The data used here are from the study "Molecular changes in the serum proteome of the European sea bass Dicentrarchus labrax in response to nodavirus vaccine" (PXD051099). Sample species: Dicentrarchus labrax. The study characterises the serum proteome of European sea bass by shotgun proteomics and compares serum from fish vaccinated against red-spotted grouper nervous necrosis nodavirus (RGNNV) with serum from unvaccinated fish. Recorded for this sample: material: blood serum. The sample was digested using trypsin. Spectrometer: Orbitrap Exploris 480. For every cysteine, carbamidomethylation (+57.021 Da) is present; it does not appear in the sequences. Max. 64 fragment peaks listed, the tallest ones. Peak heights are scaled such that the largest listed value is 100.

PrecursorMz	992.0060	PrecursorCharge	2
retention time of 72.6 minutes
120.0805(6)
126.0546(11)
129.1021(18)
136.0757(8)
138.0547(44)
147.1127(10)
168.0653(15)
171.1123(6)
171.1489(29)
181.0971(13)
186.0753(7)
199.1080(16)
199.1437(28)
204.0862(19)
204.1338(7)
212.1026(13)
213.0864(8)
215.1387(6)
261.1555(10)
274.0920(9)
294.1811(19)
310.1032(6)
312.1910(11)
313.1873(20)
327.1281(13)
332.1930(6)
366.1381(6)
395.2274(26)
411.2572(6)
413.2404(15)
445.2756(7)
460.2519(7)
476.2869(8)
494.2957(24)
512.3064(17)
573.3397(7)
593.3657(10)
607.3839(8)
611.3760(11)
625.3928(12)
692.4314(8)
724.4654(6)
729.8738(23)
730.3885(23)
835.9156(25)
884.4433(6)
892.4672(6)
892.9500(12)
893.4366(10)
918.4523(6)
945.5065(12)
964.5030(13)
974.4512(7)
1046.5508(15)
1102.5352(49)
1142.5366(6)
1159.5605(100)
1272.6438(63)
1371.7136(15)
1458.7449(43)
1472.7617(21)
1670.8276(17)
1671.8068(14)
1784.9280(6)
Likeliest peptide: VVNPDPSDLTSQGLDALNK
P(correct): 90%
Mods: none; Formula: C84H139N23O32; Calculated mass: 1981.9956 Da; Precursor error: +0.9 ppm; Backbone bonds with an ion: 8 of 18; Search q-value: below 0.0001; Protein match: Catechol-O-methyltransferase domain containing 1 (comtd1, A0A8C4GUG2); Observed mass: 1981.997 Da; Stretches of unproven order: P4-D5, P6-L9, S11-D15, A16-L17
Ion assignments: 129.10 y1-18 | 147.11 y1 | 171.15 a2 | 199.14 b2 | 261.16 y2 | 313.19 b3 | 327.13 internal NPD | 413.24 internal LDAL | 445.28 y4 | 729.87 y14(2+) | 835.92 y16(2+) | 892.95 y17(2+) | 945.51 y9 | 1046.55 y10 | 1458.74 y14 | 1670.83 y16